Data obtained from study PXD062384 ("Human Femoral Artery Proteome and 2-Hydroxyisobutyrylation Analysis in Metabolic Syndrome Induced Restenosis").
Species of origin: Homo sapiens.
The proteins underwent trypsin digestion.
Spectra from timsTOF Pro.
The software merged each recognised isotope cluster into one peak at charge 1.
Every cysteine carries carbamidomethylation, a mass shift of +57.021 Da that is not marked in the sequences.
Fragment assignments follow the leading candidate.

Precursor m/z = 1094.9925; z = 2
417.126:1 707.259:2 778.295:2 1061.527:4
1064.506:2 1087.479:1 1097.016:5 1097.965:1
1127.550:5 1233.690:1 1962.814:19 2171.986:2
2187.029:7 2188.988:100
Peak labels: 707.259 -> y5; 778.295 -> y6; 1962.814 -> y17; 2188.988 -> p
Likeliest peptide: IIPSGDAHQSEYIAPCDCR
Estimated probability: 60%
Measured neutral mass: 2187.970 Da